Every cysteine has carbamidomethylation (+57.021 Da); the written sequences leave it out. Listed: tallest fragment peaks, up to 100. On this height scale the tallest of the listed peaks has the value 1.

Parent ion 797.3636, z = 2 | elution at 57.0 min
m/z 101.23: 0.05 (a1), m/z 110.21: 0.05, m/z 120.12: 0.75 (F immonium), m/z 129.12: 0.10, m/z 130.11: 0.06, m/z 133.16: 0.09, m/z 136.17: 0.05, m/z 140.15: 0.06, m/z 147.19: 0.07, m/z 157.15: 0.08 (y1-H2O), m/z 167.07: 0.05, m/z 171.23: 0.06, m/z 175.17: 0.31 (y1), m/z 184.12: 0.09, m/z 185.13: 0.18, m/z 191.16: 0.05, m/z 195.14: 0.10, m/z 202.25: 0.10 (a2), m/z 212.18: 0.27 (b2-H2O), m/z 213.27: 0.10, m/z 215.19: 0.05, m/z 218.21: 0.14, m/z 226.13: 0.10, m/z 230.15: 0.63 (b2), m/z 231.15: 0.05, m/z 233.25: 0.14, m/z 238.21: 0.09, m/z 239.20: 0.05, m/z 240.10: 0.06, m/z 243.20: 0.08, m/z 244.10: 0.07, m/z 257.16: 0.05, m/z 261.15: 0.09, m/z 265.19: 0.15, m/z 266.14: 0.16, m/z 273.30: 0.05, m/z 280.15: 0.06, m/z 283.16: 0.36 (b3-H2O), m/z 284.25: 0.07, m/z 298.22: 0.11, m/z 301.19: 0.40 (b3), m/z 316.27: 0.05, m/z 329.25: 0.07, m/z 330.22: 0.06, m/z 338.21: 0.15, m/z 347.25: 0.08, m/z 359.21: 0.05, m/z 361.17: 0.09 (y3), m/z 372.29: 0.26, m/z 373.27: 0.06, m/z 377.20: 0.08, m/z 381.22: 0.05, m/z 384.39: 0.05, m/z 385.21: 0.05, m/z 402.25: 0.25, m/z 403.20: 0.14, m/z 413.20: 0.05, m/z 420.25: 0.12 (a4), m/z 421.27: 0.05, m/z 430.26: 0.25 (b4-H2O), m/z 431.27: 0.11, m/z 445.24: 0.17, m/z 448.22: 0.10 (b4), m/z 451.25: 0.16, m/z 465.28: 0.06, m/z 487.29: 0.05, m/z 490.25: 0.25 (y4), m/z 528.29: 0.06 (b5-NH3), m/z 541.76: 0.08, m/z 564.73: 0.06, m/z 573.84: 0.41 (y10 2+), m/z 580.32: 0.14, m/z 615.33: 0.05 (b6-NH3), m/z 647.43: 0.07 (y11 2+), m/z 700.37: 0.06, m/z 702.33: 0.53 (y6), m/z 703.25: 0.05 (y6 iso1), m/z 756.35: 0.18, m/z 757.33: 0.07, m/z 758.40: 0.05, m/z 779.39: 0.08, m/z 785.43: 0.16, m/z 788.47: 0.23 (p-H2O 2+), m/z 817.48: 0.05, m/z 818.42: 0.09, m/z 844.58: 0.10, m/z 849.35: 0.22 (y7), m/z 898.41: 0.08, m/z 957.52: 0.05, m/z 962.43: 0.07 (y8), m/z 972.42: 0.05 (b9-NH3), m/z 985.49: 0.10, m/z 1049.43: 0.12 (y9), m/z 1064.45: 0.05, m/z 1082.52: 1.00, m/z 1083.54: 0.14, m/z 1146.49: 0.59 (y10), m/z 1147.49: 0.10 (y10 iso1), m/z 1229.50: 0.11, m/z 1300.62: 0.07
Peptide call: QTAFPSIM(ox)PDEADR
ID confidence: 0.99
Also possible: none close
Modified residues: oxidation on M8
Bonds covered: 10 of 13
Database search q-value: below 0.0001
Order taken from the database: Q1-T2, P9-D10, A12-D13

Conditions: The protease used was trypsin. These spectra were measured on Orbitrap Fusion Lumos. MS2 resolution: low (0.5 m/z tolerance).